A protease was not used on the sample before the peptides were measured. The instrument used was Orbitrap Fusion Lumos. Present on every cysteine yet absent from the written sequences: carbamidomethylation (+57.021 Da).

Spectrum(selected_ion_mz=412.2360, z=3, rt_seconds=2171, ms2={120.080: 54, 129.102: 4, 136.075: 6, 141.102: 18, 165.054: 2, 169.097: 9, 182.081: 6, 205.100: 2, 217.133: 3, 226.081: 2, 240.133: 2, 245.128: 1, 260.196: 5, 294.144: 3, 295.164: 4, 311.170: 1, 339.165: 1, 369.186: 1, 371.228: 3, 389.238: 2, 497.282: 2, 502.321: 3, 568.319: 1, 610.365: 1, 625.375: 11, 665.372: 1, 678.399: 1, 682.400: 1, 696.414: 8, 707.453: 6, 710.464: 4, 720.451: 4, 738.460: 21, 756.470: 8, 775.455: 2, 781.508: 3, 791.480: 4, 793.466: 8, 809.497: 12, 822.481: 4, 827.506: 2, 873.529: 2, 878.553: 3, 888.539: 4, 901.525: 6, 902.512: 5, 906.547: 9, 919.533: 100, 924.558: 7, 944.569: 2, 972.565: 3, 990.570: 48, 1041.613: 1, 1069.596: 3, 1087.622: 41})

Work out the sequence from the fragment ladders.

The precursor m/z of 412.2360 at charge 3+ translates to a neutral mass of 1233.686 Da.

y series, reading in from the C-terminus, initial value water plus a proton (19.018):
y1 182.081: +163.063 = Y
y2 295.164: +113.083 = L/I
y? 707.453: +412.289 = an unassigned stretch
y? 822.481: +115.028 = D
y? 919.533: +97.052 = P
y? 990.570: +71.037 = A
y? 1087.622: +97.052 = P
What is left from the last y ion to MH+: 147.07 = F

From these steps alone: FPAPD{412.289}LY. Mass does not tell L from I, so L stands for either.

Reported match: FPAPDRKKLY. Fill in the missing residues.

412.289 = RKK (calculated 412.291)
Whole peptide: calculated 1233.687 Da, measured 1233.686.

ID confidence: high, 99%
Peak identities:
imm. F: 120.08
imm. Y: 136.08
internal PA-CO: 141.10
internal PA: 169.10
y1: 182.08
a2: 217.13
b2: 245.13
y2: 295.16
internal PDR: 369.19
internal PDRK: 497.28
internal PDRKK: 625.38
internal PAPDRK: 665.37
y5: 707.45
internal PDRKKL: 738.46
y6: 822.48
y7-H2O: 901.53
y7-NH3: 902.51
y7: 919.53
y8-H2O: 972.57
y8: 990.57
y9: 1087.62